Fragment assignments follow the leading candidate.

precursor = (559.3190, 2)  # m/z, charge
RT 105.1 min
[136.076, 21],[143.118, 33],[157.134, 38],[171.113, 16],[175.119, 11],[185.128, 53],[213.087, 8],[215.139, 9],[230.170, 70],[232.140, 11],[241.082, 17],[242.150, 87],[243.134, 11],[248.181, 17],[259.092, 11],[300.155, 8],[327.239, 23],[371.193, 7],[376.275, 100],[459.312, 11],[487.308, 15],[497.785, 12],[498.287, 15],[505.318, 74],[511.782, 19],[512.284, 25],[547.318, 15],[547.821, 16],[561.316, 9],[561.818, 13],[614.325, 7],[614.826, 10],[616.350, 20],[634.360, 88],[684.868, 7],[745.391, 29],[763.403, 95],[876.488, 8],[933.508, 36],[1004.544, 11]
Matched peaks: 376.275 = y(1)+ +K(tmt) | 505.318 = y(2)+ +E | 634.360 = y(3)+ +E | 763.403 = y(4)+ +E | 876.488 = y(5)+ +L | 933.508 = y(6)+ +G | 1004.544 = y(7)+ +A | 185.128 = b(2)+ +IA | 242.150 = b(3)+ +G | 487.308 = y(2)-H2O+ | 616.350 = y(3)-H2O+ | 745.391 = y(4)-H2O+ | 157.134 = a(2)+ | 143.118 = internal GL-CO | 171.113 = internal GL | 215.139 = internal LE-CO | 241.082 = internal EE-H2O | 243.134 = internal LE | 259.092 = internal EE | 300.155 = internal GLE | 371.193 = internal AGLE | 230.170 = cleaved tag
Best hit: IAGLEEEK(tmt) - very strong, 99%
PTMs: a TMT 6/10/11-plex tag on K8
Molecular formula: C46[13C]4H85N10[15N]O17
Calculated mass: 1116.6229 Da
Precursor mass error: +0.4 ppm
Bonds covered: 7 of 7
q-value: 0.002
Taxon: Homo sapiens
Observed mass: 1116.623 Da
Order not shown by the fragments: none

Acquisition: This one is from Homo sapiens. Experimental condition: material: lung tissue; clinical group: never-smoker lung adenocarcinoma without EGFR or ALK alteration; extract: tryptic peptides, high-pH reversed-phase fraction, global proteome; fraction: 7. The protease used was trypsin. The mass spectrometer used was Q Exactive, with HCD as the fragmentation method.